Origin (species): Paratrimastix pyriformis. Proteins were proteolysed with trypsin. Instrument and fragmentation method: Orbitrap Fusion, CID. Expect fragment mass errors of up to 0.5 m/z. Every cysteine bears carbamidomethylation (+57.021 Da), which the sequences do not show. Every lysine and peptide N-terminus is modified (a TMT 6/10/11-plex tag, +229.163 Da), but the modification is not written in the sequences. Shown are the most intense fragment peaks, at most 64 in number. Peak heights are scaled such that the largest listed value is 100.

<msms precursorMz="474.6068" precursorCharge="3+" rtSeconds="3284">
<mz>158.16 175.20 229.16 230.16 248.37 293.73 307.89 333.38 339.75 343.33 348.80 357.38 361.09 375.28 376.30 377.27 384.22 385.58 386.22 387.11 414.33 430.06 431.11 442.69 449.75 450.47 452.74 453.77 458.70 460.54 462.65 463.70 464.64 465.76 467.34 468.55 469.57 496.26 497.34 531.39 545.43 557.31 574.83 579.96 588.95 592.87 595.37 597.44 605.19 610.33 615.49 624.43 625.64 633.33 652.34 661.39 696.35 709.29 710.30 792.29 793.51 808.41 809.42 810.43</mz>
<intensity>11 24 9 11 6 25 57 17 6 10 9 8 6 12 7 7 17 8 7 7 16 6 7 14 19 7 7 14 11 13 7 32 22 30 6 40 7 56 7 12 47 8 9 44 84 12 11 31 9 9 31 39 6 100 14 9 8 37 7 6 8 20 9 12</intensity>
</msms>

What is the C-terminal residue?
It is arginine (R).

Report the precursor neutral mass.
The value is 1420.799 Da, the product of (m/z − 1.00728) and 3.

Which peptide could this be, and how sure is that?
RVEVGGVYSAR
Reliability: secure

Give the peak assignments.
  175.20 y1
  496.26 y4
  595.37 y5
  652.34 y6
  709.29 y7
  808.41 y8
  307.89 b3²⁺
  357.38 b4²⁺
  414.33 b6²⁺
  463.70 b7²⁺
  545.43 b8²⁺
  588.95 b9²⁺
  624.43 b10²⁺
  229.16 y2-NH3
  467.34 b2-H2O
  579.96 b9-H2O²⁺
  615.49 b10-H2O²⁺
  497.34 y4 isotope
  710.30 y7 isotope
  809.42 y8 isotope

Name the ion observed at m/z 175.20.
That's y1 at m/z 175.20, in other words the last residue (R), charge 1+.

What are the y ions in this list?
y1, y4, y5, y6, y7 and y8.

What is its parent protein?
Flagellar outer dynein arm-docking complex protein 1 (PAPYR_311, A0ABQ8UVE0), residues 170 to 180.

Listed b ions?
b3, b4, b6, b7, b8, b9 and b10.